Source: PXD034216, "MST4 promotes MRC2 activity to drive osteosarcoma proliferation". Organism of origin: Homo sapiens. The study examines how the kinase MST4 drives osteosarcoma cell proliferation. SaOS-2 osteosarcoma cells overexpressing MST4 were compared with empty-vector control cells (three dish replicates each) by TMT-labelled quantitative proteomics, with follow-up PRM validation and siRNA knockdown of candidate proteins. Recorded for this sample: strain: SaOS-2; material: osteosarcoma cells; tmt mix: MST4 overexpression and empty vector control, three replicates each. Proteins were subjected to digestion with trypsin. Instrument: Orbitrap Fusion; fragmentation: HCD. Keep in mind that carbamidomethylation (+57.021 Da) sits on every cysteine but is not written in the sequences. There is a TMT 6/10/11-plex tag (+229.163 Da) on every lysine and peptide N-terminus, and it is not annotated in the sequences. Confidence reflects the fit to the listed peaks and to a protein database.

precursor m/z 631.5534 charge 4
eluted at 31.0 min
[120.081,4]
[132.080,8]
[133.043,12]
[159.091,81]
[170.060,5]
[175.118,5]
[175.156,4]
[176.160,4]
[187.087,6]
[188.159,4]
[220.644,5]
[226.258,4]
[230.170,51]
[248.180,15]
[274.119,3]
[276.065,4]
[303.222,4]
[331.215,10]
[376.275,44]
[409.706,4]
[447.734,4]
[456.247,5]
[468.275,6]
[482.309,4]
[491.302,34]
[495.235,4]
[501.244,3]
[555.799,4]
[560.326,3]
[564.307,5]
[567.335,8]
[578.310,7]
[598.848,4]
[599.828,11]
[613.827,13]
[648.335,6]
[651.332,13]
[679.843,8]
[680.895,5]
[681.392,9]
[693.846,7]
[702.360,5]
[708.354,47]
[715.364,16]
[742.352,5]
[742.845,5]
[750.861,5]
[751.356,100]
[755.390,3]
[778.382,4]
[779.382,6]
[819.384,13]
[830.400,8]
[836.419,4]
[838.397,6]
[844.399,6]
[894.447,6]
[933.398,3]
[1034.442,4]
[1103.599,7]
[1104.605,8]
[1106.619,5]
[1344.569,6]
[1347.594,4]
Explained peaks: 376.275 [y1 +K] | 491.302 [y2 +D] | 651.332 [y3 +C] | 708.354 [y4 +G] | 836.419 [y5 +Q] | 331.215 [b1 +T] | 468.275 [b2 +H] | 755.390 [b5 +TGE] | 456.247 [b6^2 +R] | 578.310 [b8^2 +PF] | 613.827 [b9^2 +A] | 693.846 [b10^2 +C] | 751.356 [b11^2 +D] | 501.244 [b11^3] | 844.399 [b12^2 +W] | 819.384 [y5-NH3] | 409.706 [y5-H2O^2] | 894.447 [b6-NH3] | 447.734 [b6-NH3^2] | 742.352 [b11-H2O^2] | 742.845 [b11-NH3^2] | 303.222 [a1] | 276.065 [internal CD] | 120.081 [Imm-F] | 133.043 [Imm-C(cam)] | 159.091 [Imm-W] | 230.170 [tag ion]
Candidates:
* THTGERPFACDWQGCDK 99%
Mods: only the fixed ones; Molecular formula: C102[13C]8H165N29[15N]2O33S2; Calculated mass: 2522.1837 Da; Mass error: +0.3 ppm; Matched intensity: 69%; Bonds covered: 13 of 16; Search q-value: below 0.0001; Protein match: Krueppel-like factor 16 (KLF16, Q9BXK1); Taxon: Homo sapiens; Precursor neutral mass: 2522.184 Da